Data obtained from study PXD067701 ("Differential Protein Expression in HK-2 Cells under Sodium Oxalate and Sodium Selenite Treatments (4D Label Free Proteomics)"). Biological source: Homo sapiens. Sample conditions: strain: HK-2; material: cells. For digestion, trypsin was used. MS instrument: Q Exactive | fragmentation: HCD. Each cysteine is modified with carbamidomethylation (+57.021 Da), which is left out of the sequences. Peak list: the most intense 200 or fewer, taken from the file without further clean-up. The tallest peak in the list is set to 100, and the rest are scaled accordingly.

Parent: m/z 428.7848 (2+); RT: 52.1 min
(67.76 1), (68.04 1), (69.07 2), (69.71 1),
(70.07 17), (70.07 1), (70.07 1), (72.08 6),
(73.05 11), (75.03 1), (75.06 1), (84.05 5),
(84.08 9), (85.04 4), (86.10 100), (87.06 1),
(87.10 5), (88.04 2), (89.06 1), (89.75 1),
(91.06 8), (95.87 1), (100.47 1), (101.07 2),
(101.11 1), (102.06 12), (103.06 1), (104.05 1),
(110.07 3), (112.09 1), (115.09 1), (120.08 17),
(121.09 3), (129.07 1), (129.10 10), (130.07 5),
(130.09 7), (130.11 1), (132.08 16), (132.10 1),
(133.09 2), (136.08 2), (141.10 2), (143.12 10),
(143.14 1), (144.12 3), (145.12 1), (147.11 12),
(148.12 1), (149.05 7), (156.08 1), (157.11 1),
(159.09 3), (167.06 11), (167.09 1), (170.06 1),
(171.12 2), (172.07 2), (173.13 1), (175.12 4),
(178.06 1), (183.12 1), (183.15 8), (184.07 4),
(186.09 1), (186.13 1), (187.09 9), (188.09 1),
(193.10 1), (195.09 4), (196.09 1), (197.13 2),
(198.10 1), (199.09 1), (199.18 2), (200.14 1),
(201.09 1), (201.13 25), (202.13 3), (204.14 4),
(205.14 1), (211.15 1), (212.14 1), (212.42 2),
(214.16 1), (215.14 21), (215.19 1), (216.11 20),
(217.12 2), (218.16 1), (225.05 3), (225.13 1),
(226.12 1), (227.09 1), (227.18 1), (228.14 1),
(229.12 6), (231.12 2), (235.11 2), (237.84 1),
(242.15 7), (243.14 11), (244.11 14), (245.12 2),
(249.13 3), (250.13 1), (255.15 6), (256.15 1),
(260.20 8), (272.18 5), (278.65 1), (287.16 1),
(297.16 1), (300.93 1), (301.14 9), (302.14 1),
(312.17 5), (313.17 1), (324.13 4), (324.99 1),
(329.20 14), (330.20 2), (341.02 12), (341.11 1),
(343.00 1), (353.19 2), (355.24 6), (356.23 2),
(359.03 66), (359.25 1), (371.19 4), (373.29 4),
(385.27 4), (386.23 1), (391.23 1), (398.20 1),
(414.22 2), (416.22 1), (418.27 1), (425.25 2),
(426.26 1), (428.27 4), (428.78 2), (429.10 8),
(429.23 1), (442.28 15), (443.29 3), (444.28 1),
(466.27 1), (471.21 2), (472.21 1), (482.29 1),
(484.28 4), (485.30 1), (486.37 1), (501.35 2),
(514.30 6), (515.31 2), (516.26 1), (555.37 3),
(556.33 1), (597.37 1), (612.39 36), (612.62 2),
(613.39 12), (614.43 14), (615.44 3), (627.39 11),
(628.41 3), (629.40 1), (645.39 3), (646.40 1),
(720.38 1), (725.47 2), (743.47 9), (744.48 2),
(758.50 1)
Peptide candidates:
1. LEQLILK [0.35]
2. IEIQILK [0.35]
Another sequence also explains some of the peaks.
Assigned peaks, taking the likeliest candidate:
- y(1) +K, 147.11
- y(2) +L, 260.20
- y(3) +I, 373.29
- y(4) +L, 486.37
- y(5) +Q, 614.43
- y(6) +E, 743.47
- b(2) +LE, 243.14
- b(3) +Q, 371.19
- b(4) +L, 484.28
- b(5) +I, 597.37
- y(1)-H2O, 129.10
- y(1)-NH3, 130.09
- y(6)-H2O, 725.47
- b(2)-H2O, 225.13
- b(3)-H2O, 353.19
- b(4)-H2O, 466.27
- a(2), 215.14
- precursor++, 428.78
- internal QLI, 355.24
- imm E-H2O, 84.05
- imm K-NH3, 84.08
- imm L/I, 86.10
- imm Q, 101.07
- imm K, 101.11
- imm E, 102.06
- imm L/I isotope, 87.10
- imm E isotope, 103.06
- y(1)-H2O isotope, 130.11
- y(5) isotope, 615.44